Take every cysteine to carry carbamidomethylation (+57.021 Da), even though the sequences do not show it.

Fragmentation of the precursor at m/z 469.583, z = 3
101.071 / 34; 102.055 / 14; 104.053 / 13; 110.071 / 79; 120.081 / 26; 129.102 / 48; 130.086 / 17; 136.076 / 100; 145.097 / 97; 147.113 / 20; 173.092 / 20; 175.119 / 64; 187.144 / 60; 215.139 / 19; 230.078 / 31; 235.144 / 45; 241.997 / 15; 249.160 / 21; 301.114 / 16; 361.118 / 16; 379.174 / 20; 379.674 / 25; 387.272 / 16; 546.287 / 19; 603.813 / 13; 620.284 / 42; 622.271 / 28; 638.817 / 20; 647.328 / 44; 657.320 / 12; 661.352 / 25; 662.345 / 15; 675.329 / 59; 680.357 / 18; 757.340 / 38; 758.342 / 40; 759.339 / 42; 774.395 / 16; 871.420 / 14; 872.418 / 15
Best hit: LSERENQYVLR (prob. 0.90)
PTMs: none; Calculated mass: 1405.7314 Da; Matched intensity: 24%; Bonds covered: 4 of 10; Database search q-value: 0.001; Residues whose order the peaks leave open: E3-Y8, V9-L10
Assigned peaks:
101.07	Q immonium
102.06	E immonium
136.08	Y immonium
175.12	y1
387.27	y3
603.81	y9++
638.82	y10-NH3++
647.33	y10++

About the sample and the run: This one is from Sus scrofa domesticus. The digest was prepared with trypsin. Measured on Q Exactive HF (HCD).